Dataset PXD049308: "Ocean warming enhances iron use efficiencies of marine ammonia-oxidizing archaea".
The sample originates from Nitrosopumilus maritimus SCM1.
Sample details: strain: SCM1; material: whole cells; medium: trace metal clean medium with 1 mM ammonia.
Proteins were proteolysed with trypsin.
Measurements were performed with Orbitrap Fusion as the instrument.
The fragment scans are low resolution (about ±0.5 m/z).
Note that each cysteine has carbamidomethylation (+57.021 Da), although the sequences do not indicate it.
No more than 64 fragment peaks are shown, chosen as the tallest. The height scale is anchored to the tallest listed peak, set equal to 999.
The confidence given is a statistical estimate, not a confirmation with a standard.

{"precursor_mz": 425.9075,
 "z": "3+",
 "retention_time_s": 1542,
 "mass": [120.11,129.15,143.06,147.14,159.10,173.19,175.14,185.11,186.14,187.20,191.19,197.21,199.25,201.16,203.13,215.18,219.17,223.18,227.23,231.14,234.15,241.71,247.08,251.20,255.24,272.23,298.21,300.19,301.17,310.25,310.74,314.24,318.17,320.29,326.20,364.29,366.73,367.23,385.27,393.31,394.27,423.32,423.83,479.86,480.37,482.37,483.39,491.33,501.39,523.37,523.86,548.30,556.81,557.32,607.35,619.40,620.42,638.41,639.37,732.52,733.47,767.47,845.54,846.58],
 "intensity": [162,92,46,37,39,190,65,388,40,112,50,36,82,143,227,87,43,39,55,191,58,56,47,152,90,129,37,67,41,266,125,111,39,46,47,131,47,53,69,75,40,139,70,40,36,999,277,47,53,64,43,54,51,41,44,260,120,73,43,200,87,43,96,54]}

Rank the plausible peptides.
DDSIILHPLPR - 99%

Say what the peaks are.
y1 = 175.14; a2 = 203.13; b2 = 231.14; y4^2 = 241.71; y2-NH3 = 255.24; y2 = 272.23; b3-H2O = 300.19; y5^2 = 310.25; b3 = 318.17; y6^2 = 366.73; y3 = 385.27; y7^2 = 423.32; y8^2 = 479.86; y4 = 482.37; y4 iso1 = 483.39; y9^2 = 523.37; y5 = 619.40; y5 iso1 = 620.42; y6 = 732.52; y6 iso1 = 733.47; y7 = 845.54; y7 iso1 = 846.58

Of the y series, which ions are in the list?
y1, y2, y3, y4, y5, y6, y7, y8 and y9.

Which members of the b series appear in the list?
b2 and b3.

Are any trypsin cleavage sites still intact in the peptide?
None were missed.

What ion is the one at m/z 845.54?
The ion at m/z 845.54 is y7, corresponding to the last 7 residues (ILHPLPR), charge 1+.